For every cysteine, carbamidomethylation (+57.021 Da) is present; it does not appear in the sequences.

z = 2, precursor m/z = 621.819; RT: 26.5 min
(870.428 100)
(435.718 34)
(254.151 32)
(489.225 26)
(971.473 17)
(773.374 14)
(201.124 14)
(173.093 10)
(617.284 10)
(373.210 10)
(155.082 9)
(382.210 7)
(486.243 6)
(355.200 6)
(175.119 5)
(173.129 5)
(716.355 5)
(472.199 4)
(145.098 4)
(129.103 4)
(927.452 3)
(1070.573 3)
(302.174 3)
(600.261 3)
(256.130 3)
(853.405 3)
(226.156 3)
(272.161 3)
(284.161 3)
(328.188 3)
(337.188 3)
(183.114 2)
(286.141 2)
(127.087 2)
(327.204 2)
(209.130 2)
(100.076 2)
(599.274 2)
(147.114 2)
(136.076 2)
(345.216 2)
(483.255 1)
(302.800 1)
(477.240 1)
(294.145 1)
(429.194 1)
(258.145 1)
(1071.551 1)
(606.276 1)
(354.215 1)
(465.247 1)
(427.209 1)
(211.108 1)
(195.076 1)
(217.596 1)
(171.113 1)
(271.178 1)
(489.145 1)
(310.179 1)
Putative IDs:
  ATVTPGVQPGCR (99%)
Mods: only the fixed ones; Calculated monoisotopic mass: 1241.6187 Da; Intensity explained: 86%; Bonds covered: 8 of 11; Observed mass: 1241.623 Da
Labelled peaks: 145.098 -> a2, 155.082 -> b2-H2O, 173.093 -> b2, 173.129 -> internal TV-CO, 175.119 -> y1, 183.114 -> internal TV-H2O, 201.124 -> internal TV, 254.151 -> b3-H2O, 256.130 -> internal TPG, 272.161 -> b3, 284.161 -> internal TVT-H2O, 302.174 -> internal TVT, 345.216 -> a4, 355.200 -> b4-H2O, 373.210 -> b4, 382.210 -> internal PGVQ, 427.209 -> y8-NH3²⁺, 435.718 -> y8²⁺, 472.199 -> y4-NH3, 477.240 -> y9-H2O²⁺, 486.243 -> y9²⁺, 489.225 -> y4, 600.261 -> y5-NH3, 617.284 -> y5, 716.355 -> y6, 773.374 -> y7, 853.405 -> y8-NH3, 870.428 -> y8, 971.473 -> y9

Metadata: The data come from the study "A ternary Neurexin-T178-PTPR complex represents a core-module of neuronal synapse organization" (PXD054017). Organisms in this study: Mus musculus and Rattus norvegicus. The enzyme used for digestion was trypsin. Fragmentation = HCD.